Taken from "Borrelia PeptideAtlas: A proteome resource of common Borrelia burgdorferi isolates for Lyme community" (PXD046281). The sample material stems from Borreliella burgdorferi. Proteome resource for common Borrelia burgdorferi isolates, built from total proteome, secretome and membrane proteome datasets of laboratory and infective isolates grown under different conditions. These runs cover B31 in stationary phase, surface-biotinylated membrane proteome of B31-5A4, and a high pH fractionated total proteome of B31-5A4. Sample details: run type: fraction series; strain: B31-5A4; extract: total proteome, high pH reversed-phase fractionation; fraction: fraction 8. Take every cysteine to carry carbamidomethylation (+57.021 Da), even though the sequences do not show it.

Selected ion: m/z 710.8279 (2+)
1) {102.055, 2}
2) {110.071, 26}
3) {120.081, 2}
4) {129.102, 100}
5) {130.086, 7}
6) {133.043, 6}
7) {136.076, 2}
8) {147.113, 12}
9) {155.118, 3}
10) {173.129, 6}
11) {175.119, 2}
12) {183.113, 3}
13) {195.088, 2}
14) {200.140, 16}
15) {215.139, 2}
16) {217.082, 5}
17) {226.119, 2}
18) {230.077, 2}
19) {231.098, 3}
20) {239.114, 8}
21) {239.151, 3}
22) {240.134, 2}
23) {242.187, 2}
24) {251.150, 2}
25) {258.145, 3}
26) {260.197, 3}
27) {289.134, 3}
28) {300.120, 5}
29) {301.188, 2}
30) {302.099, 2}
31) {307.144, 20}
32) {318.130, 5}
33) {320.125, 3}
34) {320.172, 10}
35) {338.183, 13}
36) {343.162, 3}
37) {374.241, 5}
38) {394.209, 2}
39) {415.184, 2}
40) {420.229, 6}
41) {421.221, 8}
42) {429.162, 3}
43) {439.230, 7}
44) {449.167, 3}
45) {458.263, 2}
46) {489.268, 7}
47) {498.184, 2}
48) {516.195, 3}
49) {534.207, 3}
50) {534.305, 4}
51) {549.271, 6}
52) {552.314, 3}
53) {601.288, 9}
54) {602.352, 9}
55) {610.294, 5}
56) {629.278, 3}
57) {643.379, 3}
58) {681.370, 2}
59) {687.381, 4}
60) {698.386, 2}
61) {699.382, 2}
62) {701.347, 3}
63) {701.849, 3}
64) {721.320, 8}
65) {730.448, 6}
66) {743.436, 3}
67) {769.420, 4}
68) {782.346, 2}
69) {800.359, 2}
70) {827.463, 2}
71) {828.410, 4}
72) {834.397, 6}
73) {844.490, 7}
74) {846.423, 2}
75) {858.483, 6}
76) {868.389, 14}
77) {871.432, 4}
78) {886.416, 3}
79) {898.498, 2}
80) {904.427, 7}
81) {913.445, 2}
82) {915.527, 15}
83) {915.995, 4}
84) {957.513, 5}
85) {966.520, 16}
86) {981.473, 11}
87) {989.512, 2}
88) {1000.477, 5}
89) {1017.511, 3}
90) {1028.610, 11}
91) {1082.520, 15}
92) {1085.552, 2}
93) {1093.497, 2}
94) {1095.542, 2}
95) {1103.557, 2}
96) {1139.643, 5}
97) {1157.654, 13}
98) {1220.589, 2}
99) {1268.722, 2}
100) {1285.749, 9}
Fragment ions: no ion series assigned
Match: unassigned
Measured neutral mass: 1419.641 Da